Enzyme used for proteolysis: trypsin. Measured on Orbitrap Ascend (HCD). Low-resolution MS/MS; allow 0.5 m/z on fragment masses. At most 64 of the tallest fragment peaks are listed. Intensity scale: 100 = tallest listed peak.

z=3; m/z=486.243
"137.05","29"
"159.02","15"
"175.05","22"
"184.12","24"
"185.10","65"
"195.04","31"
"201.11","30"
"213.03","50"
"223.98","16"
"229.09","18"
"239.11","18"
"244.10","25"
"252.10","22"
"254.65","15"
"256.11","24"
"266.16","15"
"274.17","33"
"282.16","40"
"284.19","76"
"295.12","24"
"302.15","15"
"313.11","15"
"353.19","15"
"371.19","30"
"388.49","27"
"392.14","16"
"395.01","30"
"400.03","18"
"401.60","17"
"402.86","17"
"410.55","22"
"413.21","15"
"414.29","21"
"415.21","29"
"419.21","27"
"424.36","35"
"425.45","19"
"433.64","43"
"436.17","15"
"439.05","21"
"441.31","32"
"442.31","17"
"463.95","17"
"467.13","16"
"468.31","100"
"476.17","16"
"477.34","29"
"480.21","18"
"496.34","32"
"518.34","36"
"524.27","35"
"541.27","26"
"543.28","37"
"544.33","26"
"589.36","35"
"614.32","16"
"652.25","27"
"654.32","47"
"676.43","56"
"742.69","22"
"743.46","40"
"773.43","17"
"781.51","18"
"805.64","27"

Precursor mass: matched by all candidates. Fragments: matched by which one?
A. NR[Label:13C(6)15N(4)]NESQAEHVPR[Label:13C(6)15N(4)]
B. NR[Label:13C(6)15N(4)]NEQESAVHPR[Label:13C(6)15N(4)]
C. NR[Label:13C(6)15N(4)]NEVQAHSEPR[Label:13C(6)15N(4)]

Option B: NR[Label:13C(6)15N(4)]NEQESAVHPR[Label:13C(6)15N(4)]. A count of matched b and y ions gives 6 for A, 14 for B and 7 for C.

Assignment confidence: near certain
Fragment annotation: y1 at 185.10, y2 at 282.16, y3 at 419.21, y4 at 518.34, y5 at 589.36, y6 at 676.43, b4 at 524.27, b5 at 652.25